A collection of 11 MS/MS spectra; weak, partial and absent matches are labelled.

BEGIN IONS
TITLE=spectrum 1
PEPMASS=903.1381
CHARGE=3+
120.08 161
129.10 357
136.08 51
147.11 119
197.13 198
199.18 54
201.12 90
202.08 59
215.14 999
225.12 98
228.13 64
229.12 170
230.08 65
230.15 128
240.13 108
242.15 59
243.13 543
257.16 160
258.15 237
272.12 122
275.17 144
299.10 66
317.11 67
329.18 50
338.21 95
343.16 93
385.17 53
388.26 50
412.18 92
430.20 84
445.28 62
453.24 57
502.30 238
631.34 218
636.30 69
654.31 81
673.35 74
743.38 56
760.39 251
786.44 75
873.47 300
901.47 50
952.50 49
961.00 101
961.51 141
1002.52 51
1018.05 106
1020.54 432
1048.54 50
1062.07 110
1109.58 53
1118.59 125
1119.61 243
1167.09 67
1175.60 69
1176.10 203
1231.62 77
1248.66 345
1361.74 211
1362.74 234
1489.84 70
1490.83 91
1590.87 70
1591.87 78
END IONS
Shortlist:
  ELLDNSIDSGATKIEVFLEEGGIQK with an M+2 precursor, probability 0.90
Modified residues: none; Theoretical neutral mass: 2704.3807 Da; Bonds covered: 17 of 24; Residues the ladder does not order: E1-L2, D4-I7, D8-A11
Peaks accounted for: 147.11 y1, 275.17 y2, 388.26 y3, 445.28 y4, 502.30 y5, 631.34 y6, 760.39 y7, 873.47 y8, 1020.54 y9, 1119.61 y10, 1248.66 y11, 1361.74 y12, 1489.84 y13, 1590.87 y14, 961.00 y18(2+), 1175.60 y22(2+), 243.13 b2, 129.10 y1-18, 257.16 y2-18, 258.15 y2-17, 1231.62 y11-17, 952.50 y18-17(2+), 1109.58 y21-17(2+), 1167.09 y22-17(2+), 225.12 b2-18, 338.21 b3-18, 453.24 b4-18, 654.31 b6-18, 215.14 a2, 201.12 int. SI, 202.08 int. NS, 228.13 int. GGI, 229.12 int. LD, 230.08 int. DN, 230.15 int. TK, 242.15 int. IQ, 299.10 int. DNS-18, 317.11 int. DNS, 343.16 int. LDN, 430.20 int. LDNS, 120.08 imm. F, 961.51 y18(2+) isotope, 1176.10 y22(2+) isotope, 1362.74 y12 isotope, 1490.83 y13 isotope, 1591.87 y14 isotope

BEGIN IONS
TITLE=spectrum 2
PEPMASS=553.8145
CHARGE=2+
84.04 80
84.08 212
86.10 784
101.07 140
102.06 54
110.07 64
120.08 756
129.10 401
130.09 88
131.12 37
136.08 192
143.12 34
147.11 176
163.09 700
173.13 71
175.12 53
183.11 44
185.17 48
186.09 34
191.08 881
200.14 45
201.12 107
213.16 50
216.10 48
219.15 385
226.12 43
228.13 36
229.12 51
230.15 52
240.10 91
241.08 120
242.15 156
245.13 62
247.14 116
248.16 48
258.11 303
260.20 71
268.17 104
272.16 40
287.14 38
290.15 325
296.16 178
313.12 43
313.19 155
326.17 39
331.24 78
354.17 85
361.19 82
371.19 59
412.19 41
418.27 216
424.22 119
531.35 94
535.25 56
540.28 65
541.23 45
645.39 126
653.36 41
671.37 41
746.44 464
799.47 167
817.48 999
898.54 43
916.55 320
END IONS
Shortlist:
  [Acetyl]-FVATNISALK with an M+1 precursor, probability 0.90
Modified residues: acetylation on the N-terminus; Theoretical neutral mass: 1104.6179 Da; Bonds covered: 9 of 9; Residues the ladder does not order: none
Peaks accounted for: 147.11 y1, 260.20 y2, 331.24 y3, 418.27 y4, 531.35 y5, 645.39 y6, 746.44 y7, 817.48 y8, 916.55 y9, 129.10 y1-18, 130.09 y1-17, 799.47 y8-18, 898.54 y9-18, 173.13 int. IS-28, 183.11 int. IS-18, 200.14 int. NI-28, 201.12 int. IS, 216.10 int. TN, 228.13 int. NI, 272.16 int. VAT, 287.14 int. ATN, 84.08 imm. K-17, 86.10 imm. L/I, 120.08 imm. F

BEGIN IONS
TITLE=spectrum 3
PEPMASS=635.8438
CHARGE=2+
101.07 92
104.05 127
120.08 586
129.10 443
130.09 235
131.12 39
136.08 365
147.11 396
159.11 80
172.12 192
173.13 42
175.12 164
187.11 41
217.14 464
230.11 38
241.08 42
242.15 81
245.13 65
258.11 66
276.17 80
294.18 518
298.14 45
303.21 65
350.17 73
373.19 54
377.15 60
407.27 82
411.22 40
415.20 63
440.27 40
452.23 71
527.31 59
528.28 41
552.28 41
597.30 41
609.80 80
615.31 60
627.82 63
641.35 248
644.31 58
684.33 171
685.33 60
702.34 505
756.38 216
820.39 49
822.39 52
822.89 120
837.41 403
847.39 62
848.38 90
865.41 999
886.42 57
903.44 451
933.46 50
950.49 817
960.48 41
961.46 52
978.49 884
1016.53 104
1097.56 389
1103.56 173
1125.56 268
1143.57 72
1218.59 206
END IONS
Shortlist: no reliable match

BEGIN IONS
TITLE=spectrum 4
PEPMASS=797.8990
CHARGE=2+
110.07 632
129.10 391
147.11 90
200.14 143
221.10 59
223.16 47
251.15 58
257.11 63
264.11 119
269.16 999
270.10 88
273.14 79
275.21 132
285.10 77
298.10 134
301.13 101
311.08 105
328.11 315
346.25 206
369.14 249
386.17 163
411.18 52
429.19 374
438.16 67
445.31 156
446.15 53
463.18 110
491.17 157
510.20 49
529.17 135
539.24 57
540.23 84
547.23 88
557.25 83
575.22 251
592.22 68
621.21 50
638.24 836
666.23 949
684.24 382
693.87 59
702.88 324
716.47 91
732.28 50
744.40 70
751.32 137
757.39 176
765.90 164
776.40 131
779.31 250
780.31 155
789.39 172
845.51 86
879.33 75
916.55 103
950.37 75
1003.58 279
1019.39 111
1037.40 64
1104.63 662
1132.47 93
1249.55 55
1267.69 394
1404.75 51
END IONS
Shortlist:
  [Acetyl]-M[Oxidation]HYTSAEASIVAKK with an M+1 precursor, probability 0.99
Modified residues: acetylation on the N-terminus and oxidation on M1; Theoretical neutral mass: 1592.7868 Da; Bonds covered: 11 of 13; Residues the ladder does not order: A8-I10
Peaks accounted for: 147.11 y1, 275.21 y2, 346.25 y3, 445.31 y4, 716.47 y7, 845.51 y8, 916.55 y9, 1003.58 y10, 1104.63 y11, 1267.69 y12, 1404.75 y13, 702.88 y13(2+), 129.10 y1-18, 693.87 y13-18(2+), 110.07 imm. H

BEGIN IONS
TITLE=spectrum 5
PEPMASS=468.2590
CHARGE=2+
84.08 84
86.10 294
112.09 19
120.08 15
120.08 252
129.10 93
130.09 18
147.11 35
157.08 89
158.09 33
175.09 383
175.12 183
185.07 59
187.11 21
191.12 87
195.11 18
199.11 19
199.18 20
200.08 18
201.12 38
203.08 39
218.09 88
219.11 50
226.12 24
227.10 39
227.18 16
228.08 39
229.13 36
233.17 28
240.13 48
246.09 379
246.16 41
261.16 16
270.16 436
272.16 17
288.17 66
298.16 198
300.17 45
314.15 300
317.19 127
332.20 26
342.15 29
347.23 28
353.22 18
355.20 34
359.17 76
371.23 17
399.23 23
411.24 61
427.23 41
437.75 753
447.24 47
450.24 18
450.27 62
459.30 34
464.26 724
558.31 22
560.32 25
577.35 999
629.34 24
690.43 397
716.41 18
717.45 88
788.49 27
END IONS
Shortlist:
  [Acetyl]-W[Oxidation]IIFAAR with an M+1 precursor, probability 0.90
Modified residues: acetylation on the N-terminus and oxidation on W1; Theoretical neutral mass: 933.5072 Da; Bonds covered: 6 of 6; Residues the ladder does not order: none
Peaks accounted for: 175.12 y1, 246.16 y2, 317.19 y3, 464.26 y4, 577.35 y5, 690.43 y6, 158.09 y1-17, 229.13 y2-17, 300.17 y3-17, 447.24 y4-17, 560.32 y5-17, 191.12 int. FA-28, 199.18 int. II-28, 219.11 int. FA, 227.18 int. II, 233.17 int. IF-28, 261.16 int. IF, 332.20 int. IFA, 86.10 imm. L/I, 112.09 imm. R-17, 120.08 imm. F

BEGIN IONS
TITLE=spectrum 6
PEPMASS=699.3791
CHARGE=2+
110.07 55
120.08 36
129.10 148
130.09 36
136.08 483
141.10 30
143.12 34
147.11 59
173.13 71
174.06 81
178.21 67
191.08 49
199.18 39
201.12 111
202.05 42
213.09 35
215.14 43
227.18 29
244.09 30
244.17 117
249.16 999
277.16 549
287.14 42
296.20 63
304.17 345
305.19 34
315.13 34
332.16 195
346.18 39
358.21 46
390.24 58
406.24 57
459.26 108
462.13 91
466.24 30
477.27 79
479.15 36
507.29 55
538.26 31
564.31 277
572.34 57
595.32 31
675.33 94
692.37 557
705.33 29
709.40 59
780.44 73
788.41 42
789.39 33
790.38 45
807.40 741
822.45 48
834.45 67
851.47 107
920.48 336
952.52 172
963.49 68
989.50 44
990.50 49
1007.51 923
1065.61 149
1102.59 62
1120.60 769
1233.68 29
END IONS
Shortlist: unidentified

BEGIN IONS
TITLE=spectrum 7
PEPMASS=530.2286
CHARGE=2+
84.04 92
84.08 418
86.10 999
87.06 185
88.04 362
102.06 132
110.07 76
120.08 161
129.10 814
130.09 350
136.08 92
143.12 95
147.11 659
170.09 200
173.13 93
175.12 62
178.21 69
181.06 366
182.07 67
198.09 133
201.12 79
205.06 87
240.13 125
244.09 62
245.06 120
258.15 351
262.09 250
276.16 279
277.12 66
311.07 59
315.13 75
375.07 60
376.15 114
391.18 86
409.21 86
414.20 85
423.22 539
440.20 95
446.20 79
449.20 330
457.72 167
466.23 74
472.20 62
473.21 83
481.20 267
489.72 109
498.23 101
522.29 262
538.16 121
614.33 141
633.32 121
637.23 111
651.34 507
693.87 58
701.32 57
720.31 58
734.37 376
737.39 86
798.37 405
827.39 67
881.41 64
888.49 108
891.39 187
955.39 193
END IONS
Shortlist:
  NM[Oxidation]M[Oxidation]EVFEK, probability 0.99
Modified residues: oxidation on M2 and oxidation on M3; Theoretical neutral mass: 1058.4413 Da; Bonds covered: 7 of 7; Residues the ladder does not order: none
Peaks accounted for: 147.11 y1, 276.16 y2, 423.22 y3, 522.29 y4, 651.34 y5, 798.37 y6, 473.21 y7(2+), 262.09 b2, 538.16 b4, 637.23 b5, 129.10 y1-18, 130.09 y1-17, 258.15 y2-18, 633.32 y5-18, 734.37 y6-64, 391.18 y6-17(2+), 881.41 y7-64, 198.09 b2-64, 245.06 b2-17, 720.31 b6-64, 87.06 a1, 498.23 parent-64(2+), 376.15 int. M[Oxidation]EV, 84.04 imm. E-18, 84.08 imm. K-17, 102.06 imm. E, 120.08 imm. F

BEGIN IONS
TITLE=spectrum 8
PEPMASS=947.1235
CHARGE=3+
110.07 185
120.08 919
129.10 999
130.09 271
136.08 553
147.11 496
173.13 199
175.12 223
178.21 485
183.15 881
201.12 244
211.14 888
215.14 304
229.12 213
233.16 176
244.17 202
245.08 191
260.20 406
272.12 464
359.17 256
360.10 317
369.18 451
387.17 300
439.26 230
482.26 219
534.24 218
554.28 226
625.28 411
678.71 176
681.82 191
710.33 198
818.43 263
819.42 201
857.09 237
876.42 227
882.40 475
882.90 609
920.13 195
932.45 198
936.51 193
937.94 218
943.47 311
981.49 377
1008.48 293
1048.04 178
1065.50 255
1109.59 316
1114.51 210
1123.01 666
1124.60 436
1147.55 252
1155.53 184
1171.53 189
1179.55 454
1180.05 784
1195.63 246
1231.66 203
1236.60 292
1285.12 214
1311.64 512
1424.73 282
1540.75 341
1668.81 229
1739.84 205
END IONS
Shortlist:
  [Acetyl]-DLPLIDDEFAQDISDKYNTLDDLK with an M+1 precursor, probability 0.98
Modified residues: acetylation on the N-terminus; Theoretical neutral mass: 2837.3495 Da; Bonds covered: 11 of 23; Residues the ladder does not order: D1-L4, D7-E8, F9-D12, S14-D15, N18-D22
Peaks accounted for: 147.11 y1, 260.20 y2, 818.43 y7, 981.49 y8, 1109.59 y9, 1311.64 y11, 1424.73 y12, 943.47 y16(2+), 1065.50 y18(2+), 1123.01 y19(2+), 1179.55 y20(2+), 129.10 y1-18, 130.09 y1-17, 1114.51 y19-17(2+), 360.10 int. DDE, 439.26 int. PLID, 554.28 int. PLIDD, 120.08 imm. F, 136.08 imm. Y, 819.42 y7 isotope, 1180.05 y20(2+) isotope

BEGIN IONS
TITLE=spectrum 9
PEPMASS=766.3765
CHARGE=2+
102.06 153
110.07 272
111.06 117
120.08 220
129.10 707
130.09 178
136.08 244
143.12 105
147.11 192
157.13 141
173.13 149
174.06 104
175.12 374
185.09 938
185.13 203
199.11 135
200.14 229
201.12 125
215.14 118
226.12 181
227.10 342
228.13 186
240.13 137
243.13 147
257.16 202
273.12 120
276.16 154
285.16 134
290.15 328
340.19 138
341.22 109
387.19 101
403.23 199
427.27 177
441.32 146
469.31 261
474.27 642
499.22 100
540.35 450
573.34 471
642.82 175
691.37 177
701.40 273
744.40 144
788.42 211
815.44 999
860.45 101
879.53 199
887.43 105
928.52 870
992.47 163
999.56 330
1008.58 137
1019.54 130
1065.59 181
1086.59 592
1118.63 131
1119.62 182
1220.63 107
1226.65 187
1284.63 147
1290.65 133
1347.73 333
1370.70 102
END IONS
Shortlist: no confident match

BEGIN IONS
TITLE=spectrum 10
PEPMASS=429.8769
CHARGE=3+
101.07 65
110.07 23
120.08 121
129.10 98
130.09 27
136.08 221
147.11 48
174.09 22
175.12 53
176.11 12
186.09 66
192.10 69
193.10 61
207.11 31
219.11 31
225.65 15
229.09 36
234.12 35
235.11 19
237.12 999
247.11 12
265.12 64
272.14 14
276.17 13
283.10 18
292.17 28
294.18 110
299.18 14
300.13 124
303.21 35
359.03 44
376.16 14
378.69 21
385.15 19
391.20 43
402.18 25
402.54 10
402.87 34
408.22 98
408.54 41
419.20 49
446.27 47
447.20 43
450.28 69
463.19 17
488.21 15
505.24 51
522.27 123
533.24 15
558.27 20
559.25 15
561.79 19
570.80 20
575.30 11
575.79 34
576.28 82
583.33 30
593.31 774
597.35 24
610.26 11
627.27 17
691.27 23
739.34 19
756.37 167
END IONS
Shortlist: not identified

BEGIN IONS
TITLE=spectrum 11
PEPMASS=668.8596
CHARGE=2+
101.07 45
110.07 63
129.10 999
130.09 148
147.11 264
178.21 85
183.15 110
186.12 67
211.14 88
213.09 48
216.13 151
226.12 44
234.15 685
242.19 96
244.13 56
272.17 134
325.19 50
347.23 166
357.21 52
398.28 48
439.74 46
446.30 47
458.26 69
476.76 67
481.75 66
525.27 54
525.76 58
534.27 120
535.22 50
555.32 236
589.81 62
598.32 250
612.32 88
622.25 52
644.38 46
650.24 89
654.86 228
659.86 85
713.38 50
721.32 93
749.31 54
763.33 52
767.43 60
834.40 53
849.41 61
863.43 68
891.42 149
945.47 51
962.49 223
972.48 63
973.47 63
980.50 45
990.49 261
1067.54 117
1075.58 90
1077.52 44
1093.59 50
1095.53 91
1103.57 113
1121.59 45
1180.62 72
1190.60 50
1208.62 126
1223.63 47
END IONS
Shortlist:
  KN[Deamidated]IQN[Deamidated]NYISIK, probability 0.45
  KN[Deamidated]IQNN[Deamidated]YISIK, probability 0.40
  KN[Deamidated]IQ[Deamidated]NNYISIK, probability 0.10
Peaks accounted for, taking the likeliest candidate: 147.11 y1, 347.23 y3, 980.50 y8, 1093.59 y9, 1208.62 y10, 244.13 b2, 357.21 b3, 990.49 b8, 1077.52 b9, 1190.60 b10, 129.10 y1-18, 130.09 y1-17, 242.19 y2-18, 962.49 y8-18, 481.75 y8-18(2+), 1075.58 y9-18, 226.12 b2-18, 972.48 b8-18, 973.47 b8-17, 216.13 a2, 659.86 parent-18(2+), 101.07 imm. Q

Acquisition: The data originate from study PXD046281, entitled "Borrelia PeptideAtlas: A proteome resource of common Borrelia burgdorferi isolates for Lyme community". Sampled organism(s): Borreliella burgdorferi. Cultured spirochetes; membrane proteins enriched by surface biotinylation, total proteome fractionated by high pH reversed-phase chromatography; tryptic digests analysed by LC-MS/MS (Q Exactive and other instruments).